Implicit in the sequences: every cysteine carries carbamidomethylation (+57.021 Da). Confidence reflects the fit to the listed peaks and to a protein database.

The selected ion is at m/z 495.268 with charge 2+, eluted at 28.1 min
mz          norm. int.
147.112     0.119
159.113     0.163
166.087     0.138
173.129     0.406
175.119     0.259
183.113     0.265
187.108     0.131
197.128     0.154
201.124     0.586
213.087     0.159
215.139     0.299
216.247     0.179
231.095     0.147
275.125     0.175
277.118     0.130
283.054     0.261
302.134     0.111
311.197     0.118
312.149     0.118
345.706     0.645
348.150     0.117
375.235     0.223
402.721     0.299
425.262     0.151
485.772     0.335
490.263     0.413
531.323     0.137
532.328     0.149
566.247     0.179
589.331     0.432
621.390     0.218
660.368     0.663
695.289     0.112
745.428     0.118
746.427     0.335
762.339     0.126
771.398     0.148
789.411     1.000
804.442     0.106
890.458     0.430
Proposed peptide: VTEAVDVTR
Est. probability: 0.99
PTMs: none | Formula: C41H72N12O16 | Matched intensity: 48% | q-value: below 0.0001 | Protein's organism: Bos taurus | Neutral mass: 988.521 Da | Order not shown by the fragments: V7-T8
Ions assigned: 789.411 y7; 660.368 y6; 201.124 b2; 589.331 y5; 890.458 y8; 490.263 y4; 173.129 a2; 183.113 b2-H2O; 175.119 y1; 375.235 y3; 771.398 y7-H2O; 302.134 internal TEA

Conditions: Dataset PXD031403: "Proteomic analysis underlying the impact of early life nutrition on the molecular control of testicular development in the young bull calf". This one is from Bos taurus. Sample conditions: material: testes parenchyma. Peptides were generated by digestion with trypsin. Which instrument and fragmentation? Q Exactive and HCD.